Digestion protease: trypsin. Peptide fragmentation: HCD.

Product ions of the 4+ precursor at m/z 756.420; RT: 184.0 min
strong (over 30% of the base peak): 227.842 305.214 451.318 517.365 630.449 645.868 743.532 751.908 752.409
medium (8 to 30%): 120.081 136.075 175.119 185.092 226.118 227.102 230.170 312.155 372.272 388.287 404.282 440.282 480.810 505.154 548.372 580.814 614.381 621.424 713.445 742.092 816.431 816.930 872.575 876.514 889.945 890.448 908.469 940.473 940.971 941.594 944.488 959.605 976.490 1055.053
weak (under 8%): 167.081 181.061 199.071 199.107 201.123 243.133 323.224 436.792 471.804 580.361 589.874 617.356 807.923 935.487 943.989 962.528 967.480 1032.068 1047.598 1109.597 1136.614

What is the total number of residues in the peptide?
The peptide has 21 residues.

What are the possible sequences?
[+304.2071]-VLLIESLATM[+15.9949]EPDSRPELQEK[+304.2071] (prob. 99%)

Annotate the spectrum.
internal EP-CO 199.107, internal SL 201.123, internal EP 227.102, internal IE 243.133, intact tag 305.214, b1 404.282, y1 451.318, b2 517.365, y2 580.361, b3 630.449, y8^2 645.868, b4 743.532, y10^2 751.908, y10^2 M+1 752.409, y11-NH3^2 807.923, y11^2 816.431, y11^2 M+1 816.930, b5 872.575, y12^2 889.945, y12^2 M+1 890.448, y13-CH4SO^2 908.469, y13^2 940.473, y13^2 M+1 940.971, b6-H2O 941.594, b6 959.605, y14-NH3^2 967.480, y6 1047.598

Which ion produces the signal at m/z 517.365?
Ion b2 is the peak at m/z 517.365: the first 2 residues (VL), charge 1+.

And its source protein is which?
Proteasome adapter and scaffold protein ECM29 (ECPAS, Q5VYK3), residues 1813 to 1833.